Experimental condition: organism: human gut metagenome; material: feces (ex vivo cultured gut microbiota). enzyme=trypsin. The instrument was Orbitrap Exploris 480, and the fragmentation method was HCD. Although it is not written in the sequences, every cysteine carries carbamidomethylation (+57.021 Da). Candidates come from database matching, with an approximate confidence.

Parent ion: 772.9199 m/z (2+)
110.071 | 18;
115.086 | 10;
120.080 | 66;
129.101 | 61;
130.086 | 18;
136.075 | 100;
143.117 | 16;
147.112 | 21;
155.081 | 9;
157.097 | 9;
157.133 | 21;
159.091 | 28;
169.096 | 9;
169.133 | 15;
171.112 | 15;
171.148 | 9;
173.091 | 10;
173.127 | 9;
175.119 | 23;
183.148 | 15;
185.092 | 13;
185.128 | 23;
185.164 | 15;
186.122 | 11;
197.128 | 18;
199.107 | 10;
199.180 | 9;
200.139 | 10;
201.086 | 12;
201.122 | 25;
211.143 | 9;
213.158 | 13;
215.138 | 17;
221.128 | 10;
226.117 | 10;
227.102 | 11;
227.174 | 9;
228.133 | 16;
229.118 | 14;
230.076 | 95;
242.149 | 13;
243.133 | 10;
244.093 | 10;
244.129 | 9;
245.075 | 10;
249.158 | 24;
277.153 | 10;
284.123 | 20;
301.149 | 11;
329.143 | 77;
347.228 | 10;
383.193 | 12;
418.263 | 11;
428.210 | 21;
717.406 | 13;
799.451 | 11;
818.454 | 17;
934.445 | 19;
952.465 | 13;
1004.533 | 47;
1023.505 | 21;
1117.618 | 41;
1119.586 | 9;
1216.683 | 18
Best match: DNVVIWTGELASLK
P(correct): 0.99
Precursor error: +0.4 ppm
Fragment assignments: {"129.101": "y1-H2O", "130.086": "y1-NH3", "147.112": "y1", "159.091": "immonium W", "230.076": "b2", "301.149": "a3", "329.143": "b3", "347.228": "y3", "418.263": "y4", "428.210": "b4", "717.406": "y7", "818.454": "y8", "1004.533": "y9", "1117.618": "y10", "1216.683": "y11"}